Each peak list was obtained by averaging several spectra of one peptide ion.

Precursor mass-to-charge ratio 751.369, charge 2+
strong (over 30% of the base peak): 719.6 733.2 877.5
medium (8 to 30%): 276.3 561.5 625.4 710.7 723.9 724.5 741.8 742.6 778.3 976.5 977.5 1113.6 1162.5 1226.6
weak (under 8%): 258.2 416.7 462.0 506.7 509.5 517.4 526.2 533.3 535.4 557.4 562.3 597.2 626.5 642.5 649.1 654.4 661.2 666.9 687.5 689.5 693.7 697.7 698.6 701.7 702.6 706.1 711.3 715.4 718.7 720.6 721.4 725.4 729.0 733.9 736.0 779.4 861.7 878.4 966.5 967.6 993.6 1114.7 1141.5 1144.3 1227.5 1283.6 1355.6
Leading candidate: AM[Oxidation]GLHVVGSVGSDEK, probability 0.99
Modified residues: oxidation on M2; Organism: Schizosaccharomyces pombe; Residues the ladder does not order: A1-M2, G3-L4, G8-V10, G11-E14
Annotated peaks: 877.5 is y9; 742.6 is parent-18^2; 1113.6 is y11; 724.5 is b7; 778.3 is y8; 976.5 is y10; 1226.6 is y12 or b13; 625.4 is b6; 977.5 is y10 isotope; 276.3 is y2 or b3; 878.4 is y9 isotope; 1114.7 is y11 isotope; 642.5 is y13^2; 557.4 is y11^2; 535.4 is y5; 967.6 is b10; 779.4 is y8 isotope; 1355.6 is b14; 725.4 is b7 isotope; 526.2 is b5; 1283.6 is y13; 626.5 is b6 isotope; 517.4 is y5-18

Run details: Sample origin: Schizosaccharomyces pombe. The experiment used CID for fragmentation. MS2 resolution: low (0.5 m/z tolerance).